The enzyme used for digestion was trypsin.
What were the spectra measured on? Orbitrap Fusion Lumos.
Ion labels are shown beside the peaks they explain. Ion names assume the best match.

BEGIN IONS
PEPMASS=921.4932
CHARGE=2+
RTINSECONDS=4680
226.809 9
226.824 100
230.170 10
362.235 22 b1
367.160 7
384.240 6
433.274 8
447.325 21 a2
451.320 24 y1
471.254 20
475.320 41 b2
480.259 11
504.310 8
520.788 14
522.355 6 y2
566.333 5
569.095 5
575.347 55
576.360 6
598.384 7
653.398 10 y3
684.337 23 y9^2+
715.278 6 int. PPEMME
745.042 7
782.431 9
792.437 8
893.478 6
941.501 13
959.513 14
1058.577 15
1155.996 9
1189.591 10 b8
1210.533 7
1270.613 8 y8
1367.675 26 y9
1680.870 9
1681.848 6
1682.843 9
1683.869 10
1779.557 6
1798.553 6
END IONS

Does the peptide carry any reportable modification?
Yes, specifically a TMTpro tag on the N-terminus and a TMTpro tag on K11.

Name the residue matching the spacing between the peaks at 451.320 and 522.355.
A difference of 71.035 is observed; it matches alanine (A), residue mass 71.037.

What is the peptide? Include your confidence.
[TMTpro]-GLPPEMMEMAK[TMTpro], confident, 99%

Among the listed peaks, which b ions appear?
b1, b2 and b8.

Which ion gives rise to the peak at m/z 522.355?
For m/z 522.355, the assignment is y2: the last 2 residues (AK), charge 1+.